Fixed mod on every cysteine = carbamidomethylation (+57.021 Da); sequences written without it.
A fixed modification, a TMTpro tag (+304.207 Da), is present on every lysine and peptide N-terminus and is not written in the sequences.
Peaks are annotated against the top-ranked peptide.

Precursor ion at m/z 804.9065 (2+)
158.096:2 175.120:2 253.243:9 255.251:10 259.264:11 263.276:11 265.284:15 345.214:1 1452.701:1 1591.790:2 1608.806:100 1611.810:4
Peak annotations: 175.120 is y1, 1608.806 is parent
Candidate sequences:
1. QLCGGNQAATER, 60%
2. anything else, 40%

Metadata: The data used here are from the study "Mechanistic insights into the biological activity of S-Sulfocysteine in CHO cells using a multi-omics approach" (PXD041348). The specimen is from Cricetulus griseus. Recorded for this sample: run type: fraction series; strain: CHO-K1 GS; material: cells; extract: tryptic peptides, high pH reversed-phase fraction; fraction: fraction 2. Digestion was done with trypsin. Which instrument? timsTOF Pro.